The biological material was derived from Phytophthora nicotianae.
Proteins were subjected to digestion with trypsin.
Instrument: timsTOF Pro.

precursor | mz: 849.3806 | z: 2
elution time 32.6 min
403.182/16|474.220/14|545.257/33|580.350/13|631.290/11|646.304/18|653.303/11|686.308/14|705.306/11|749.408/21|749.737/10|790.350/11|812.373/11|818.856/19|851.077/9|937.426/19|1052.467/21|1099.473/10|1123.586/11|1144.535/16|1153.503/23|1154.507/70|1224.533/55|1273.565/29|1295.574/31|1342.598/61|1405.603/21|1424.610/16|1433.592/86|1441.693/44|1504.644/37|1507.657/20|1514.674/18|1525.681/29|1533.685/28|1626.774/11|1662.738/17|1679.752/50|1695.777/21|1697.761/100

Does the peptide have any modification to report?
Yes, the peptide bears carbamidomethylation on C13.

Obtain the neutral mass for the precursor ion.
Computed: 1696.747 Da. Method: (m/z − 1.00728) × 2.

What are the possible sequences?
ATTEAATDFHVEC(cam)VF, probability 0.99

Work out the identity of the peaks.
653.303 -> y(5) | 790.350 -> y(6) | 937.426 -> y(7) | 1052.467 -> y(8) | 1153.503 -> y(9) | 1224.533 -> y(10) | 1295.574 -> y(11) | 1424.610 -> y(12) | 1525.681 -> y(13) | 403.182 -> b(4) | 474.220 -> b(5) | 545.257 -> b(6) | 646.304 -> b(7) | 1144.535 -> b(11) | 1273.565 -> b(12) | 1433.592 -> b(13) | 1507.657 -> y(13)-H2O | 1514.674 -> b(14)-H2O | 1405.603 -> a(13)

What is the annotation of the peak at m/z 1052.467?
The signal at m/z 1052.467 corresponds to y(8), namely the last 8 residues (DFHVECVF), charge 1+.

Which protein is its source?
Uncharacterized protein (AM587_10009987, A0A0W8BWV4), residues 940 to 954; the same sequence is also encoded elsewhere (other genes: 4).